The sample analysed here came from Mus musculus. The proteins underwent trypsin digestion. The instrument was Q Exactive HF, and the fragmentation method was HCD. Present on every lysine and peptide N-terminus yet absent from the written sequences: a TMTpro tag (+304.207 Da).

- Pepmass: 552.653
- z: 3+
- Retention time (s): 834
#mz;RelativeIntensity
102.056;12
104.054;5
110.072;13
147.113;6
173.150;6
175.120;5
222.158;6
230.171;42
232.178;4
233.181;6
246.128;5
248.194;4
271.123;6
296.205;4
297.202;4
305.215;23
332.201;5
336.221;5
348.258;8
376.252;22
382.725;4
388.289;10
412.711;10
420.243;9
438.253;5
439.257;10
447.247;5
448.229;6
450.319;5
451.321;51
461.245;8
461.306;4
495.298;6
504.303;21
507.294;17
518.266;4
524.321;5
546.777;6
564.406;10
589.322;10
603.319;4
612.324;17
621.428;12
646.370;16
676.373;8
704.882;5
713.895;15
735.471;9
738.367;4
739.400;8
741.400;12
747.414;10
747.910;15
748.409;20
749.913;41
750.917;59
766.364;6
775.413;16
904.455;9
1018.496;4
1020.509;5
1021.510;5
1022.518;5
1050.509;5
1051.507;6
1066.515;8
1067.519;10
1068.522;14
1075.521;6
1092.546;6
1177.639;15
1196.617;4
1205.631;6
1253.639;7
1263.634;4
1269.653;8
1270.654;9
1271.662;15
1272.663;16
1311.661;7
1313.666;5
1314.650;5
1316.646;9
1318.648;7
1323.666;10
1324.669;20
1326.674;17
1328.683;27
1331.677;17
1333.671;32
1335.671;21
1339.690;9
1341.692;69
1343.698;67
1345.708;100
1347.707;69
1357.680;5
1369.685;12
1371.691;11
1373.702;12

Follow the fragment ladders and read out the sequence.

Precursor at m/z 552.653 and 3+, hence neutral mass 1654.937 Da.

The y ladder begins at 19.018 (water plus a proton) and is read from the C-terminus:
y1 451.321: +432.303 = K(+304.21)
y2 564.406: +113.085 = L/I
y3 621.428: +57.022 = G
y4 735.471: +114.043 = N
Whole peptide (MH+) minus the last y ion: 920.47 = a gap of unknown composition

b-ion series, N-terminus onward, starting at 1.007 (a proton):
b1 376.252: +375.245 = A with the terminal +304.21
b2 507.294: +131.042 = M
b? 1092.546: +585.252 = a gap of unknown composition
b? 1205.631: +113.085 = L/I
MH+ - H2O - last b ion: 432.30 = K(+304.21)

Between the cleavages of b 507.294 and y 735.471, by the precursor mass: 414.19 = a gap of unknown composition

Result: AM{414.19}NGLK, incomplete where a mass is shown. L = Leu or Ile.

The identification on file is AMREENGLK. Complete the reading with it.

REE accounts for the 414.19 gap (calc. 414.186).
The whole peptide comes to 1654.932 Da, against 1654.937 measured.

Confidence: 0.99
Assigned peaks: E immonium = 102.056, M immonium = 104.054, intact tag = 305.215, b3++ = 332.201, a1 = 348.258, b1 = 376.252, y1 = 451.321, b5++ = 461.245, b2 = 507.294, b6++ = 518.266, b7++ = 546.777, y2 = 564.406, b8++ = 603.319, y3 = 621.428, b3-NH3 = 646.370, y4 = 735.471, b4-NH3 = 775.413, b5-NH3 = 904.455, b6-NH3 = 1018.496, b7-NH3 = 1075.521, b7 = 1092.546, a8 = 1177.639, b8 = 1205.631